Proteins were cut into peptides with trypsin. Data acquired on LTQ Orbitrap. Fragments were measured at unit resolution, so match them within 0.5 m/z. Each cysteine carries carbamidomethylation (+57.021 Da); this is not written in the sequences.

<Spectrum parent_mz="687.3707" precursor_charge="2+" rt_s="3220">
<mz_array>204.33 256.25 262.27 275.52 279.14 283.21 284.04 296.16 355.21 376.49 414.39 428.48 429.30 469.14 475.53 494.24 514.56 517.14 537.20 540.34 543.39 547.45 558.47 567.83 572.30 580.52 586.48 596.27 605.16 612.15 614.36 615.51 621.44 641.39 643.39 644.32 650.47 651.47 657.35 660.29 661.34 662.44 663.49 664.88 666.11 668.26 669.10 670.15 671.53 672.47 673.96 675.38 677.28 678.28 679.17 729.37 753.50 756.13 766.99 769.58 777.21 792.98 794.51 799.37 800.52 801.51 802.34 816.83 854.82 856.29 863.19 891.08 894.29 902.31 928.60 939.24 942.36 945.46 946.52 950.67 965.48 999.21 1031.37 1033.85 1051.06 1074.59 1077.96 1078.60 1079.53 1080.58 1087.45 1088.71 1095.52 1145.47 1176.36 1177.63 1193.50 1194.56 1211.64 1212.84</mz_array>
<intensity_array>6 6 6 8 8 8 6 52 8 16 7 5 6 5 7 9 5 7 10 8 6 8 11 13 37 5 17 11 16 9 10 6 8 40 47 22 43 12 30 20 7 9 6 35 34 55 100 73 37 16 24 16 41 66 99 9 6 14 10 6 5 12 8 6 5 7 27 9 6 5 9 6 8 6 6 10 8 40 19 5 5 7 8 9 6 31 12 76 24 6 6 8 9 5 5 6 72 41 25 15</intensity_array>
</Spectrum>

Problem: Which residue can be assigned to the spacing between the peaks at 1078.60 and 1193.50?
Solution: Spacing 114.90 -> aspartate (D), residue mass 115.03.

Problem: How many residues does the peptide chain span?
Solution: Its length is 10 residues.

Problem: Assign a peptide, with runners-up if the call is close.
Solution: R[Label:13C(6)]HEFLIFEDR[Label:13C(6)] (secure)

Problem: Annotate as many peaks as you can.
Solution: [(279.14, "y2-NH3"), (283.21, "b2-NH3"), (296.16, "y2"), (429.30, "b3"), (572.30, "y4"), (678.28, "p-H2O++"), (802.34, "b6"), (945.46, "y7"), (946.52, "y7 iso1"), (1074.59, "y8"), (1078.60, "b8"), (1079.53, "b8 iso1"), (1193.50, "b9"), (1194.56, "b9 iso1"), (1211.64, "y9")]

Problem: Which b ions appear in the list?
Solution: b3, b6, b8 and b9.

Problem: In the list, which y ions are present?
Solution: y2, y4, y7, y8 and y9.

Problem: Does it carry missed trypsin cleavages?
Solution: None.